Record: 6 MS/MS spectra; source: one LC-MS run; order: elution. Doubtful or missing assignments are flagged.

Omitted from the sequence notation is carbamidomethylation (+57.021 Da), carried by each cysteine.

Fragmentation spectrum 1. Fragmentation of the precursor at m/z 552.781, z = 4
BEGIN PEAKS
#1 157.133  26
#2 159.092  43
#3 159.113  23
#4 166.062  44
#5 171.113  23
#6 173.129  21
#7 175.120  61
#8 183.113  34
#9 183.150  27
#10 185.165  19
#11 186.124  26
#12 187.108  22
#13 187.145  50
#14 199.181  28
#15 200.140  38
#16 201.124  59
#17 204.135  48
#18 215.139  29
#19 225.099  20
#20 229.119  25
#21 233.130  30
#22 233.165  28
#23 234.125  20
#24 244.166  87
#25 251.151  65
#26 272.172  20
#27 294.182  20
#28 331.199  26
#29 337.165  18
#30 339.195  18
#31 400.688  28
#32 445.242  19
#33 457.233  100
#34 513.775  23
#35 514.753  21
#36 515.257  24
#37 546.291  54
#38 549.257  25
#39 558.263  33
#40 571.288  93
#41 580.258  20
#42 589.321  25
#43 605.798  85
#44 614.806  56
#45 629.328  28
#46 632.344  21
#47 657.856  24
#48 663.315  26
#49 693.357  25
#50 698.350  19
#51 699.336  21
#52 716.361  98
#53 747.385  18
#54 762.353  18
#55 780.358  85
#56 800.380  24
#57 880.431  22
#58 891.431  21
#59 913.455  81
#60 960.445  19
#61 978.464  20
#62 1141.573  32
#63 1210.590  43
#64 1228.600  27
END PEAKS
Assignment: IHLRDYDIDSVVSM[+15.9949]TNSPK at M+2
P(correct): 0.99
Other candidates: none close
Bond coverage: 10 of 18; Precursor neutral mass: 2207.095 Da (M+2 peak); Stretches of unproven order: I1-H2, L3-D7, S13-M14, P18-K19
Marked peaks:
BEGIN PEAKS
#1 157.133  26 ?
#2 159.092  43 ?
#3 159.113  23 int SV-CO
#4 166.062  44 ?
#5 171.113  23 ?
#6 173.129  21 ?
#7 175.120  61 ?
#8 183.113  34 ?
#9 183.150  27 ?
#10 185.165  19 ?
#11 186.124  26 ?
#12 187.108  22 int SV
#13 187.145  50 ?
#14 199.181  28 ?
#15 200.140  38 ?
#16 201.124  59 int DI-CO
#17 204.135  48 ?
#18 215.139  29 ?
#19 225.099  20 ?
#20 229.119  25 int DI
#21 233.130  30 ?
#22 233.165  28 ?
#23 234.125  20 ?
#24 244.166  87 y2
#25 251.151  65 b2
#26 272.172  20 ?
#27 294.182  20 ?
#28 331.199  26 y3
#29 337.165  18 ?
#30 339.195  18 ?
#31 400.688  28 ?
#32 445.242  19 y4
#33 457.233  100 b7++
#34 513.775  23 b8++
#35 514.753  21 ?
#36 515.257  24 ?
#37 546.291  54 y5
#38 549.257  25 ?
#39 558.263  33 ?
#40 571.288  93 b9++
#41 580.258  20 ?
#42 589.321  25 ?
#43 605.798  85 b10-H2O++
#44 614.806  56 b10++
#45 629.328  28 y6-CH4SO
#46 632.344  21 ?
#47 657.856  24 ?
#48 663.315  26 ?
#49 693.357  25 ?
#50 698.350  19 ?
#51 699.336  21 ?
#52 716.361  98 y7-CH4SO
#53 747.385  18 ?
#54 762.353  18 y7-H2O
#55 780.358  85 y7
#56 800.380  24 ?
#57 880.431  22 ?
#58 891.431  21 ?
#59 913.455  81 b7
#60 960.445  19 ?
#61 978.464  20 ?
#62 1141.573  32 b9
#63 1210.590  43 b10-H2O
#64 1228.600  27 b10
END PEAKS

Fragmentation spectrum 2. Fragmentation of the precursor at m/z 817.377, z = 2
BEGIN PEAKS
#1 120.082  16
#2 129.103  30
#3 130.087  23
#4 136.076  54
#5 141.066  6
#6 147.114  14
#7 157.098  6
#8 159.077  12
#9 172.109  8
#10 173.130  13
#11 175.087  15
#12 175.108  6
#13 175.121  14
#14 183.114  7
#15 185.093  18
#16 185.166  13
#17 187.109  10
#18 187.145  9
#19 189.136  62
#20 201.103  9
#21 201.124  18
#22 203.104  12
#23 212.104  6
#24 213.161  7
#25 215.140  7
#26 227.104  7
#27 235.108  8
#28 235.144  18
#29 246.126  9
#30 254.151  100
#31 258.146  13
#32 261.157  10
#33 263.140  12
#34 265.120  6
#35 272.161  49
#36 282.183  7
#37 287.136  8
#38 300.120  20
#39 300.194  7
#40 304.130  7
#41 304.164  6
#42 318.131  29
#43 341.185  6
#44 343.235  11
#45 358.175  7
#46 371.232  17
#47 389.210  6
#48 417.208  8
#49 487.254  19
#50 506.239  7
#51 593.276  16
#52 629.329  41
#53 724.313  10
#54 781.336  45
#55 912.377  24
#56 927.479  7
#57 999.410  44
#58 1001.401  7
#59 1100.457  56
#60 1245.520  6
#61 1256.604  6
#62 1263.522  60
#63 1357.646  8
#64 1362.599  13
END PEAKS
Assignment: ASIVYTSMGMSMADR[+14.0157]
P(correct): 0.75
Other candidates: ASIVYTSMGMSMAD[+14.0157]R (0.15)
Same sequence; the site is what is uncertain.
Precursor neutral mass: 1632.739 Da
Marked peaks, assuming the first:
BEGIN PEAKS
#1 120.082  16 ?
#2 129.103  30 ?
#3 130.087  23 ?
#4 136.076  54 Y immonium
#5 141.066  6 b2-H2O
#6 147.114  14 ?
#7 157.098  6 ?
#8 159.077  12 b2
#9 172.109  8 y1-NH3
#10 173.130  13 int SI-CO
#11 175.087  15 ?
#12 175.108  6 ?
#13 175.121  14 ?
#14 183.114  7 int SI-H2O
#15 185.093  18 ?
#16 185.166  13 int IV-CO
#17 187.109  10 ?
#18 187.145  9 ?
#19 189.136  62 y1
#20 201.103  9 ?
#21 201.124  18 int SI
#22 203.104  12 ?
#23 212.104  6 ?
#24 213.161  7 int IV
#25 215.140  7 ?
#26 227.104  7 ?
#27 235.108  8 ?
#28 235.144  18 int VY-CO
#29 246.126  9 ?
#30 254.151  100 b3-H2O
#31 258.146  13 ?
#32 261.157  10 ?
#33 263.140  12 int VY
#34 265.120  6 int YT
#35 272.161  49 b3
#36 282.183  7 int SIV-H2O
#37 287.136  8 y2-NH3
#38 300.120  20 ?
#39 300.194  7 int SIV
#40 304.130  7 ?
#41 304.164  6 y2
#42 318.131  29 ?
#43 341.185  6 ?
#44 343.235  11 a4
#45 358.175  7 y3-NH3
#46 371.232  17 b4
#47 389.210  6 ?
#48 417.208  8 ?
#49 487.254  19 ?
#50 506.239  7 y4
#51 593.276  16 y5
#52 629.329  41 ?
#53 724.313  10 y6
#54 781.336  45 y7
#55 912.377  24 y8
#56 927.479  7 ?
#57 999.410  44 y9
#58 1001.401  7 ?
#59 1100.457  56 y10
#60 1245.520  6 y11-H2O
#61 1256.604  6 ?
#62 1263.522  60 y11
#63 1357.646  8 ?
#64 1362.599  13 y12
END PEAKS

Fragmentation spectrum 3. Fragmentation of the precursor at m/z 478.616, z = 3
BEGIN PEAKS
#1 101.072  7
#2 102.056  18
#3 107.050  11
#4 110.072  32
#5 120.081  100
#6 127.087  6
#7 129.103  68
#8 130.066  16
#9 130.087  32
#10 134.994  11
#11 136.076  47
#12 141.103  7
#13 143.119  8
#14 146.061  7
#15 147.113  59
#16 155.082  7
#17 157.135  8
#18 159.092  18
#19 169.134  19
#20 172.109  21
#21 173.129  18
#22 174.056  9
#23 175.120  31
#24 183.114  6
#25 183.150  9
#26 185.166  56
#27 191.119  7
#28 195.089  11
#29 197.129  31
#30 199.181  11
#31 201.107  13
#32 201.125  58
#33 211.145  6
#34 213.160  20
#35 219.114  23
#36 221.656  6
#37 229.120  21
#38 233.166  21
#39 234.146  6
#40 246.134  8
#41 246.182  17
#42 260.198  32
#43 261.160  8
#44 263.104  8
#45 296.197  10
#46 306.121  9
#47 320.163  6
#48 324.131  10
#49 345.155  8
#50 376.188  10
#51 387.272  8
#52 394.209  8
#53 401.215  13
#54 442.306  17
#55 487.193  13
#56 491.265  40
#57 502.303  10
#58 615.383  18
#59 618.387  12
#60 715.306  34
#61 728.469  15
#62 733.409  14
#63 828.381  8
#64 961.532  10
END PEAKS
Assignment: IVLFDLN[+0.9840]TKELK
P(correct): 0.98
Other candidates: none close
Bond coverage: 6 of 11; Precursor neutral mass: 1432.826 Da; Stretches of unproven order: I1-V2, L3-F4, D5-L6, T8-E10
Marked peaks:
BEGIN PEAKS
#1 101.072  7 ?
#2 102.056  18 E immonium
#3 107.050  11 ?
#4 110.072  32 ?
#5 120.081  100 F immonium
#6 127.087  6 ?
#7 129.103  68 y1-H2O
#8 130.066  16 ?
#9 130.087  32 y1-NH3
#10 134.994  11 ?
#11 136.076  47 ?
#12 141.103  7 ?
#13 143.119  8 ?
#14 146.061  7 ?
#15 147.113  59 y1
#16 155.082  7 ?
#17 157.135  8 ?
#18 159.092  18 ?
#19 169.134  19 ?
#20 172.109  21 ?
#21 173.129  18 ?
#22 174.056  9 ?
#23 175.120  31 ?
#24 183.114  6 ?
#25 183.150  9 ?
#26 185.166  56 a2
#27 191.119  7 ?
#28 195.089  11 ?
#29 197.129  31 ?
#30 199.181  11 ?
#31 201.107  13 ?
#32 201.125  58 ?
#33 211.145  6 ?
#34 213.160  20 b2
#35 219.114  23 ?
#36 221.656  6 ?
#37 229.120  21 ?
#38 233.166  21 ?
#39 234.146  6 ?
#40 246.134  8 ?
#41 246.182  17 ?
#42 260.198  32 y2
#43 261.160  8 ?
#44 263.104  8 ?
#45 296.197  10 ?
#46 306.121  9 ?
#47 320.163  6 ?
#48 324.131  10 ?
#49 345.155  8 ?
#50 376.188  10 int LFD
#51 387.272  8 ?
#52 394.209  8 ?
#53 401.215  13 ?
#54 442.306  17 ?
#55 487.193  13 ?
#56 491.265  40 ?
#57 502.303  10 ?
#58 615.383  18 ?
#59 618.387  12 y5
#60 715.306  34 ?
#61 728.469  15 ?
#62 733.409  14 y6
#63 828.381  8 ?
#64 961.532  10 y8
END PEAKS

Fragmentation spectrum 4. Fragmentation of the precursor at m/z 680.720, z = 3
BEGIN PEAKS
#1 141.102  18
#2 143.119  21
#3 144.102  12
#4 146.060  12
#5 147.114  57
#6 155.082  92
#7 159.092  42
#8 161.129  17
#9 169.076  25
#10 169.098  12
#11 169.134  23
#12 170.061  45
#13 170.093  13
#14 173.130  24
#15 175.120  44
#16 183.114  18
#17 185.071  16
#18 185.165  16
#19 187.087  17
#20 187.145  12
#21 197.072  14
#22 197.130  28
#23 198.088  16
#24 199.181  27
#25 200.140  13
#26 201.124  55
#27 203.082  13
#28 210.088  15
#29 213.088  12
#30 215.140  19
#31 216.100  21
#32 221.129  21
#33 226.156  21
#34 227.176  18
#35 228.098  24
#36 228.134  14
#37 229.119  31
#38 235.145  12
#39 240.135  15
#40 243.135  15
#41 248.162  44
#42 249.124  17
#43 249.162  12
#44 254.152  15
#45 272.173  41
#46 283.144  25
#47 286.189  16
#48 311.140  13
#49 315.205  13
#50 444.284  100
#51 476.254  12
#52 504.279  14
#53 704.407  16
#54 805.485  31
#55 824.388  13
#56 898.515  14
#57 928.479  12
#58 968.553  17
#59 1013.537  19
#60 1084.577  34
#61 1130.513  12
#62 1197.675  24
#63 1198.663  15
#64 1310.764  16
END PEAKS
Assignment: GPVFTNILLADEINRAPAK at M+1
P(correct): 0.95
Other candidates: none close
Bond coverage: 9 of 18; Precursor neutral mass: 2039.138 Da (M+1 peak); Stretches of unproven order: G1-P2, F4-I7, E12-A16, P17-A18
Marked peaks:
BEGIN PEAKS
#1 141.102  18 ?
#2 143.119  21 ?
#3 144.102  12 ?
#4 146.060  12 ?
#5 147.114  57 y1
#6 155.082  92 b2
#7 159.092  42 ?
#8 161.129  17 ?
#9 169.076  25 ?
#10 169.098  12 ?
#11 169.134  23 ?
#12 170.061  45 ?
#13 170.093  13 ?
#14 173.130  24 ?
#15 175.120  44 ?
#16 183.114  18 ?
#17 185.071  16 ?
#18 185.165  16 ?
#19 187.087  17 ?
#20 187.145  12 ?
#21 197.072  14 ?
#22 197.130  28 ?
#23 198.088  16 ?
#24 199.181  27 ?
#25 200.140  13 y2-H2O
#26 201.124  55 y2-NH3
#27 203.082  13 ?
#28 210.088  15 ?
#29 213.088  12 ?
#30 215.140  19 ?
#31 216.100  21 ?
#32 221.129  21 ?
#33 226.156  21 a3
#34 227.176  18 ?
#35 228.098  24 ?
#36 228.134  14 ?
#37 229.119  31 ?
#38 235.145  12 ?
#39 240.135  15 int APA
#40 243.135  15 ?
#41 248.162  44 ?
#42 249.124  17 ?
#43 249.162  12 ?
#44 254.152  15 b3
#45 272.173  41 ?
#46 283.144  25 ?
#47 286.189  16 ?
#48 311.140  13 ?
#49 315.205  13 y3
#50 444.284  100 ?
#51 476.254  12 int FTNI
#52 504.279  14 ?
#53 704.407  16 ?
#54 805.485  31 ?
#55 824.388  13 ?
#56 898.515  14 y8
#57 928.479  12 ?
#58 968.553  17 ?
#59 1013.537  19 y9
#60 1084.577  34 y10
#61 1130.513  12 ?
#62 1197.675  24 y11
#63 1198.663  15 ?
#64 1310.764  16 y12
END PEAKS

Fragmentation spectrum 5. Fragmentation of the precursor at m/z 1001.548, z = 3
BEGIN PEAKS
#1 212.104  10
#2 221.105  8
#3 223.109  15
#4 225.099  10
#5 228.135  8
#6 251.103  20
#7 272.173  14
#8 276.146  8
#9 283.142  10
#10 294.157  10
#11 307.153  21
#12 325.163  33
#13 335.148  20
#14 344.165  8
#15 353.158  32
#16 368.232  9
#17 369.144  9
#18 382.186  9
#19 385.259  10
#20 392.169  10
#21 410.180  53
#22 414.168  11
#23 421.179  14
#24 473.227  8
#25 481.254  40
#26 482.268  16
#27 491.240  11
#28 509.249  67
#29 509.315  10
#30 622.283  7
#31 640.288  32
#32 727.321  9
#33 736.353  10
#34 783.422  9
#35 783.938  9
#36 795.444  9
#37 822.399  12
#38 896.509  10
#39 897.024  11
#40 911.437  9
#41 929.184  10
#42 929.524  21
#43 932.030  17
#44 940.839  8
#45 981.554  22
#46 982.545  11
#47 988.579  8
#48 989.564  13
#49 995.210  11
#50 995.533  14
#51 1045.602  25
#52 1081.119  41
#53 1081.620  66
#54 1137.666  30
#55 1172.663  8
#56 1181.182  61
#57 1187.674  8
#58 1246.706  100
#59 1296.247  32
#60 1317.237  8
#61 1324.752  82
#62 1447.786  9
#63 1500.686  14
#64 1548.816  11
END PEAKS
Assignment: AGSHGVMSLANLALITGNVGRPNTGINPLR at M+2
P(correct): 0.90
Other candidates: none close
Bond coverage: 15 of 29; Precursor neutral mass: 3001.622 Da (M+2 peak); Stretches of unproven order: A1-S3, T16-G20, P22-N27, P28-R30
Marked peaks:
BEGIN PEAKS
#1 212.104  10 int PN
#2 221.105  8 ?
#3 223.109  15 ?
#4 225.099  10 int SH
#5 228.135  8 int NL
#6 251.103  20 ?
#7 272.173  14 ?
#8 276.146  8 ?
#9 283.142  10 ?
#10 294.157  10 int HGV
#11 307.153  21 ?
#12 325.163  33 a4
#13 335.148  20 b4-H2O
#14 344.165  8 ?
#15 353.158  32 b4
#16 368.232  9 y3-NH3
#17 369.144  9 ?
#18 382.186  9 a5
#19 385.259  10 y3
#20 392.169  10 b5-H2O
#21 410.180  53 b5
#22 414.168  11 ?
#23 421.179  14 ?
#24 473.227  8 ?
#25 481.254  40 a6
#26 482.268  16 y4-NH3
#27 491.240  11 b6-H2O
#28 509.249  67 b6
#29 509.315  10 ?
#30 622.283  7 b7-H2O
#31 640.288  32 b7
#32 727.321  9 b8
#33 736.353  10 ?
#34 783.422  9 y15++
#35 783.938  9 ?
#36 795.444  9 ?
#37 822.399  12 b9-H2O
#38 896.509  10 y17++
#39 897.024  11 ?
#40 911.437  9 b10
#41 929.184  10 y27+++
#42 929.524  21 y27+++ 13C
#43 932.030  17 y18++
#44 940.839  8 ?
#45 981.554  22 y9
#46 982.545  11 ?
#47 988.579  8 y19++
#48 989.564  13 ?
#49 995.210  11 p-NH3+++
#50 995.533  14 ?
#51 1045.602  25 y20++
#52 1081.119  41 y21++
#53 1081.620  66 y21++ 13C
#54 1137.666  30 y10
#55 1172.663  8 y23-NH3++
#56 1181.182  61 y23++
#57 1187.674  8 ?
#58 1246.706  100 y24++
#59 1296.247  32 y25++
#60 1317.237  8 ?
#61 1324.752  82 y26++
#62 1447.786  9 y14-NH3
#63 1500.686  14 ?
#64 1548.816  11 y15-NH3
END PEAKS

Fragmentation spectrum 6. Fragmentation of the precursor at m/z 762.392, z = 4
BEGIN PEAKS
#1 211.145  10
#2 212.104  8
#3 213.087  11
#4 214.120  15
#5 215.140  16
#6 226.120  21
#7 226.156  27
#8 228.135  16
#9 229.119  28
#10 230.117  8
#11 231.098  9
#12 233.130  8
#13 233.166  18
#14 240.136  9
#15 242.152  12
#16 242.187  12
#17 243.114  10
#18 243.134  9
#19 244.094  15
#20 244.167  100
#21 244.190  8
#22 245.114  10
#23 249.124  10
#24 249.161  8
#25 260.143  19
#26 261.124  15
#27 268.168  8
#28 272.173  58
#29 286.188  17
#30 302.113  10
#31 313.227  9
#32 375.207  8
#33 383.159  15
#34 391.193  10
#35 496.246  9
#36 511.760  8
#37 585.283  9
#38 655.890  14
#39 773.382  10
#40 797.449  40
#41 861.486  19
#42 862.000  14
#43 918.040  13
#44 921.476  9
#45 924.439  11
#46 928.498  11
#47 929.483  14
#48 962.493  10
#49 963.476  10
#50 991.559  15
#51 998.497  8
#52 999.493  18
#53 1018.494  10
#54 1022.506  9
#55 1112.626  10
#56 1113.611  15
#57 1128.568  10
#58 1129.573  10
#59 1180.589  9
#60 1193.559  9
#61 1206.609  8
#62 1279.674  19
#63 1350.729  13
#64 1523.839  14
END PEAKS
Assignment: MKMDWEN[+0.9840]EFLKAPDIIRPLSQQMPK
P(correct): 0.45
Other candidates: MKMDWENEFLKAPDIIRPLSQQMPK at M+1 (0.45)
The extra dalton could be deamidation or an isotope peak.
Precursor neutral mass: 3045.539 Da
Marked peaks, assuming the first:
BEGIN PEAKS
#1 211.145  10 ?
#2 212.104  8 ?
#3 213.087  11 ?
#4 214.120  15 ?
#5 215.140  16 ?
#6 226.120  21 ?
#7 226.156  27 y2-H2O
#8 228.135  16 ?
#9 229.119  28 ?
#10 230.117  8 ?
#11 231.098  9 ?
#12 233.130  8 ?
#13 233.166  18 ?
#14 240.136  9 ?
#15 242.152  12 ?
#16 242.187  12 ?
#17 243.114  10 b2-NH3
#18 243.134  9 ?
#19 244.094  15 ?
#20 244.167  100 y2
#21 244.190  8 ?
#22 245.114  10 ?
#23 249.124  10 ?
#24 249.161  8 ?
#25 260.143  19 b2
#26 261.124  15 ?
#27 268.168  8 ?
#28 272.173  58 ?
#29 286.188  17 ?
#30 302.113  10 ?
#31 313.227  9 int LKA
#32 375.207  8 y3
#33 383.159  15 ?
#34 391.193  10 b3
#35 496.246  9 ?
#36 511.760  8 ?
#37 585.283  9 ?
#38 655.890  14 y11++
#39 773.382  10 ?
#40 797.449  40 y14++
#41 861.486  19 y15++
#42 862.000  14 ?
#43 918.040  13 y16++
#44 921.476  9 ?
#45 924.439  11 ?
#46 928.498  11 y8
#47 929.483  14 ?
#48 962.493  10 ?
#49 963.476  10 ?
#50 991.559  15 y17++
#51 998.497  8 ?
#52 999.493  18 ?
#53 1018.494  10 ?
#54 1022.506  9 ?
#55 1112.626  10 ?
#56 1113.611  15 y19++
#57 1128.568  10 ?
#58 1129.573  10 ?
#59 1180.589  9 ?
#60 1193.559  9 ?
#61 1206.609  8 ?
#62 1279.674  19 ?
#63 1350.729  13 ?
#64 1523.839  14 ?
END PEAKS

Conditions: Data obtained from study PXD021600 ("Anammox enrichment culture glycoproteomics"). Species in the dataset: Candidatus Kuenenia stuttgartensis and Candidatus Brocadia sapporoensis. The study characterises the surface-layer protein glycosylation of anammox bacteria, mainly Ca. Kuenenia stuttgartiensis, using a new untargeted glycoproteomics approach that bins glycan masses from high-resolution shotgun proteomics data. Enrichment culture biomass and a gel-isolated putative surface-layer protein of Ca. Brocadia sapporoensis were analysed. Recorded for this sample: material: enrichment culture biomass. The protease here was trypsin. Spectra were recorded on Q Exactive using HCD fragmentation.